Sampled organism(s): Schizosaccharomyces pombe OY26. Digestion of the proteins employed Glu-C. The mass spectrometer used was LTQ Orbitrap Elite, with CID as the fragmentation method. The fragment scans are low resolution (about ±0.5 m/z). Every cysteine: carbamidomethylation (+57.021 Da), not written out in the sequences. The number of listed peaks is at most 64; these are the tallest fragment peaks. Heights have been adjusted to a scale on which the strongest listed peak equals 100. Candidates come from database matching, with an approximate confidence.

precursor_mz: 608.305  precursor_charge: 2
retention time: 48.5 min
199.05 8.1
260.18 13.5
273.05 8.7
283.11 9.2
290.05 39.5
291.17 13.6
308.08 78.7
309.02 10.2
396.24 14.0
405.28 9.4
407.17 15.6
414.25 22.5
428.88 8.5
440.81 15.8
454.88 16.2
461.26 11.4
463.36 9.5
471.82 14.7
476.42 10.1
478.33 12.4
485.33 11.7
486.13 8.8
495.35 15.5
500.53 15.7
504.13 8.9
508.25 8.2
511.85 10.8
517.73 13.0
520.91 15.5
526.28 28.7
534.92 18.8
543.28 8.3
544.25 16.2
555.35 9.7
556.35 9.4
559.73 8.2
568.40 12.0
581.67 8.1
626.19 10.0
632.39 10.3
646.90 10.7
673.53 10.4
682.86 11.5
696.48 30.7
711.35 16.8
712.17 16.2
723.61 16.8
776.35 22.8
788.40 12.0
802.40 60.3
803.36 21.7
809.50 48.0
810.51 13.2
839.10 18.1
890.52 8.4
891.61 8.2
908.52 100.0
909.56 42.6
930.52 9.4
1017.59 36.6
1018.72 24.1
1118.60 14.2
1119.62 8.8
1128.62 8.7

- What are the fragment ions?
  b9 (908.52); y2 (308.08); y7 (802.40); b8 (809.50); b9 13C (909.56); y9 (1017.59); b7 (696.48); y9 13C (1018.72); b4 (414.25); y7 13C (803.36); y3 (407.17); y10 (1118.60); b4-18 (396.24); b8 13C (810.51); b6 (568.40); y8 (930.52); y10 13C (1119.62); b9-18 (890.52); b2 (199.05)

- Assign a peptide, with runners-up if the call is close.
  PTSKPGQIVCE [very strong, 99%]

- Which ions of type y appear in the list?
  y2, y3, y7, y8, y9 and y10.